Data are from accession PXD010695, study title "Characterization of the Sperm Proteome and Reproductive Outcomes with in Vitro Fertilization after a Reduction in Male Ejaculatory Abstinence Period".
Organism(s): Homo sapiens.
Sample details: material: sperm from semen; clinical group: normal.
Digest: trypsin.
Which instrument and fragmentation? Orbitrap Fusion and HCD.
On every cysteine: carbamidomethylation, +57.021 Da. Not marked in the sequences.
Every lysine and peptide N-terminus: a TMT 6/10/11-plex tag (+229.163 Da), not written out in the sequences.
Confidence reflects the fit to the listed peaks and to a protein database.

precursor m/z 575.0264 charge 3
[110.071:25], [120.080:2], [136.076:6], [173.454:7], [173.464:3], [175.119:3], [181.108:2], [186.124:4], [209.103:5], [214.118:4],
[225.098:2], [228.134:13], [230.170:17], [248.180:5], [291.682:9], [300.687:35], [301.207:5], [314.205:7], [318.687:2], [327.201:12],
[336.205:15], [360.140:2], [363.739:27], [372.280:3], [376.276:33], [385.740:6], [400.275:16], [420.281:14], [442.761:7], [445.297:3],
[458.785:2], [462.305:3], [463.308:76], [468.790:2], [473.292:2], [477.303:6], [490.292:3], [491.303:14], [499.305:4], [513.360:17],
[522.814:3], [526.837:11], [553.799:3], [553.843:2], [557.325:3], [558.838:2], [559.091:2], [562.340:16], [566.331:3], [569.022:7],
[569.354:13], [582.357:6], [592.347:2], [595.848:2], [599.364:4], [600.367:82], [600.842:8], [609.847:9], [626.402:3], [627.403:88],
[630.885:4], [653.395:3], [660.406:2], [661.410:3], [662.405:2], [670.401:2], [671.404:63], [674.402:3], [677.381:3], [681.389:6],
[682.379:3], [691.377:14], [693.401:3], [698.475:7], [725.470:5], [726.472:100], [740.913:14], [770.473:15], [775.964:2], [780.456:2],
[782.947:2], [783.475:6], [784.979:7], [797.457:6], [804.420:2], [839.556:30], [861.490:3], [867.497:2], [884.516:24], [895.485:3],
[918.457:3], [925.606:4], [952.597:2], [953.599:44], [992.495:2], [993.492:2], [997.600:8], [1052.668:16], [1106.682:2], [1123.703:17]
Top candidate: AVINVLNVAHSK
Match confidence: firm
Modifications: only the fixed ones | Precursor error: +0.9 ppm | Matched intensity: 75% | Cleavages seen: 11 of 11 | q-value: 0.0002 | From protein: Dynein axonemal heavy chain 8 (DNAH8, Q96JB1) | Location: 200-211 | Order taken from the database: none
Marked peaks:
376.276  y1
463.308  y2
600.367  y3
300.687  y3^2
671.404  y4
336.205  y4^2
770.473  y5
385.740  y5^2
884.516  y6
442.761  y6^2
997.600  y7
499.305  y7^2
662.405  y10^2
301.207  b1
400.275  b2
513.360  b3
627.403  b4
726.472  b5
839.556  b6
953.599  b7
1052.668  b8
1123.703  b9
630.885  b10^2
674.402  b11^2
445.297  y2-H2O
582.357  y3-H2O
291.682  y3-H2O^2
653.395  y4-H2O
327.201  y4-H2O^2
867.497  y6-NH3
1106.682  b9-NH3
372.280  a2
698.475  a5
925.606  a7
569.022  parent-H2O^3
569.354  parent-NH3^3
181.108  AH-CO internal
186.124  NV-CO internal
209.103  AH internal
214.118  NV internal
225.098  HS internal
228.134  IN internal
110.071  imm(H)
230.170  tag ion